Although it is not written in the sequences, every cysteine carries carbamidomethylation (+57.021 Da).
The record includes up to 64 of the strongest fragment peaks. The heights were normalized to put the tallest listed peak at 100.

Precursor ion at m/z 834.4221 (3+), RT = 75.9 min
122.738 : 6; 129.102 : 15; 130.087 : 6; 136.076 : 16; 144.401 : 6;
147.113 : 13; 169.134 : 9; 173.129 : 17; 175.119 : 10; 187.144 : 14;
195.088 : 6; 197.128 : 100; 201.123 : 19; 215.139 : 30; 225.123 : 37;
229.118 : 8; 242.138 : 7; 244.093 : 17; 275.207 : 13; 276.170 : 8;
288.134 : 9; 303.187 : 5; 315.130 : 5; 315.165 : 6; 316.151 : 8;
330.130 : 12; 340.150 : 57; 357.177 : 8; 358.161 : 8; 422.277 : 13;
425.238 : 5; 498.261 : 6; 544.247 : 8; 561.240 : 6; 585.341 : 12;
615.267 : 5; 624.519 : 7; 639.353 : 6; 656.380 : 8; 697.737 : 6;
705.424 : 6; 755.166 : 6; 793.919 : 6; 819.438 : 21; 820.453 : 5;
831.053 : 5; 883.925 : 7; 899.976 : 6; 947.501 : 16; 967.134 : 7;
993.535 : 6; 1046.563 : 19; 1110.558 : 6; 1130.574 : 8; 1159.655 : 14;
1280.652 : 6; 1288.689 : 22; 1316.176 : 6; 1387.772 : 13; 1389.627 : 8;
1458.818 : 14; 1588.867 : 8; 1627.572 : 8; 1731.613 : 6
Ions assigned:
  147.113 y1
  275.207 y2
  422.277 y3
  585.341 y4
  656.380 y5
  819.438 y6
  947.501 y7
  1046.563 y8
  1159.655 y9
  1288.689 y10
  1387.772 y11
  1458.818 y12
  358.161 b3
  129.102 y1-H2O
  130.087 y1-NH3
  639.353 y5-NH3
  225.123 b2-H2O
  340.150 b3-H2O
  215.139 a2
  201.123 int DL-CO
  229.118 int DL
  244.093 int QD
  276.170 int FK
  315.130 int QDA
  330.130 int AEE
  357.177 int DLQ
  136.076 imm. Y
Leading candidate: (ac)-TVDLQDAEEAVELVQYAYFKK (0.99)
Modifications: acetylation on the N-terminus | Molecular formula: C114H173N25O38 | Intensity explained: 55% | Bond coverage: 13 of 20 | Neutral mass: 2500.244 Da

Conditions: Biological source: Homo sapiens. Sample conditions: clinical group: histologically normal; time: fetal; material: ovary; extract: basic reversed-phase peptide fractionation; method: basic reversed-phase fractionation, LTQ Orbitrap Elite; fraction: 22. The peptides result from digestion with trypsin. For these spectra the fragmentation method was HCD.